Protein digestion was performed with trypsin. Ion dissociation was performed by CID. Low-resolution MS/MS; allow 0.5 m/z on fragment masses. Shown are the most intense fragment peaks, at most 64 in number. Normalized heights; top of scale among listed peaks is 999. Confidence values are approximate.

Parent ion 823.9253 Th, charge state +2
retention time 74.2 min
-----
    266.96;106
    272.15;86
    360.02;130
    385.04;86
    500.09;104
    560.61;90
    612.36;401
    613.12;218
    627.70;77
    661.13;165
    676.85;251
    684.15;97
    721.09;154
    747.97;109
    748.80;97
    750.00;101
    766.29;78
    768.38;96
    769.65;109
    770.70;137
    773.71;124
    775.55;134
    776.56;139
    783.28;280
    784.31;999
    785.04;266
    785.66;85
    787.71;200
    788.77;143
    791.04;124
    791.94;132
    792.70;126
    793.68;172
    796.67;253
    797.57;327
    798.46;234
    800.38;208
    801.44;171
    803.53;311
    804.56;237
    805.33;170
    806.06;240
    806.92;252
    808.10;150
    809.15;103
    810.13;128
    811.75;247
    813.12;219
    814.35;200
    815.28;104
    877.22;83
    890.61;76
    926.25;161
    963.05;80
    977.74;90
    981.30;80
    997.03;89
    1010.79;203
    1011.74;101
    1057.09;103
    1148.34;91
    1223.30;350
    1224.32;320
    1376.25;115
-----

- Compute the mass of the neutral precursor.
  Mass (neutral) 1645.836 Da, computed as (m/z − 1.00728) × 2.

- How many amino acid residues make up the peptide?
  Number of residues: 14.

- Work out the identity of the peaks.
  a2 (266.96) | y2 (272.15) | y3 (385.04) | y4 (500.09) | y11^2 (612.36) | y12^2 (676.85) | y6 (684.15) | b6 (721.09) | y7 (813.12) | y8 (926.25) | b8 (963.05) | y11 (1223.30) | y11+i (1224.32)

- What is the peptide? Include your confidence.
  FFEPAEIEALDIPR, 0.99

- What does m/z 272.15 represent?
  The m/z 272.15 peak is y2, meaning the last 2 residues (PR), charge 1+.

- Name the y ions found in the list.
  y2, y3, y4, y6, y7, y8, y11 and y12.

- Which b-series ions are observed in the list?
  b6 and b8.

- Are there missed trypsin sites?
  No site was missed.